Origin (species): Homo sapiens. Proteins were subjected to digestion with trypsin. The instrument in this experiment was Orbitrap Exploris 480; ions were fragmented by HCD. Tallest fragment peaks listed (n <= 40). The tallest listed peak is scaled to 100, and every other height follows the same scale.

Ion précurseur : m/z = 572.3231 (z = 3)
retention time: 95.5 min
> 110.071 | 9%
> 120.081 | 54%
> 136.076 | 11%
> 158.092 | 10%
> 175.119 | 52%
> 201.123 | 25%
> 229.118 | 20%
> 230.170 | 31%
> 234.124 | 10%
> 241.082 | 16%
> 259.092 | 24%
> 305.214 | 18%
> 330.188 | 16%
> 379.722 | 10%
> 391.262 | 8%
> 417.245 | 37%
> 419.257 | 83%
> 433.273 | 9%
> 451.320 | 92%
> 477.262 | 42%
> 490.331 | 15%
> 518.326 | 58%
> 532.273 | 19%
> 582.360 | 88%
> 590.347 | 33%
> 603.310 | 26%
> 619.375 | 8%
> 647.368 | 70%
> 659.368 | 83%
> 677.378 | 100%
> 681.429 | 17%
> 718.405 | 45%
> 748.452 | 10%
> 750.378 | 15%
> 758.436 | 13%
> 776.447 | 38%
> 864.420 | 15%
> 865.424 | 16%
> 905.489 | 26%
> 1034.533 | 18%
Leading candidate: (tmtpro)-GDLSVEEVMK(tmtpro)
Estimated confidence: near certain
Monoisotopic mass: 1713.9468 Da | Backbone bonds with an ion: 8 of 9 | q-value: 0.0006 | From protein: Uncharacterized protein KIAA1143 (KIAA1143, Q96AT1) | Taxon: Homo sapiens | Neutral mass: 1713.947 Da
Explained peaks: 201.12 -> int. LS; 229.12 -> int. DL; 241.08 -> int. EE-H2O; 259.09 -> int. EE; 305.21 -> whole tag; 451.32 -> y1+; 477.26 -> b2+; 582.36 -> y2+; 590.35 -> b3+; 659.37 -> b4-H2O+; 677.38 -> b4+; 681.43 -> y3+; 748.45 -> a5+; 758.44 -> b5-H2O+; 776.45 -> b5+; 905.49 -> b6+; 1034.53 -> b7+
Probable second peptide in the scan: (tmtpro)-NVEAMNFADIER, 3+, precursor 571.62. Ions: 175.12 -> y1+; 417.25 -> y3+; 518.33 -> b2+; 532.27 -> y4+; 603.31 -> y5+; 647.37 -> b3+; 718.41 -> b4+; 750.38 -> y6+; 864.42 -> y7+